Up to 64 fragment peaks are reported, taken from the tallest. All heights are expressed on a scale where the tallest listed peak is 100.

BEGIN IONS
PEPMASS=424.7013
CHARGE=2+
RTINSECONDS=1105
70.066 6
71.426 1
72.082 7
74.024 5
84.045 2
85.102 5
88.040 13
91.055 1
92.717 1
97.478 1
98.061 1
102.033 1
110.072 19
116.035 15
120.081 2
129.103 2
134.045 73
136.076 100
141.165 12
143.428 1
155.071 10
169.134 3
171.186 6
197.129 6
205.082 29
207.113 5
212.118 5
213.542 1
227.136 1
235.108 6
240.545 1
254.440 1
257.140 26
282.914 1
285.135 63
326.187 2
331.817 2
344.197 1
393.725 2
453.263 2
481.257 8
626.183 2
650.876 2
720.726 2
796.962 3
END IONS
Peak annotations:
134.045 y1
205.082 y2
285.135 b2
481.257 b4
116.035 y1-H2O
257.140 a2
453.263 a4
169.134 internal-PV-CO
197.129 internal-PV
207.113 internal-YA-CO
235.108 internal-YA
344.197 internal-FPV
70.066 immonium P
72.082 immonium V
88.040 immonium D
110.072 immonium H
120.081 immonium F
136.076 immonium Y
Best hit: HFPVYAD (prob. 0.80)
Measured neutral mass: 847.388 Da

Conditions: Organism(s): Pseudomonas aeruginosa. Experimental condition: material: purified CbpD protein. Digestion: trypsin. Measured on Q Exactive.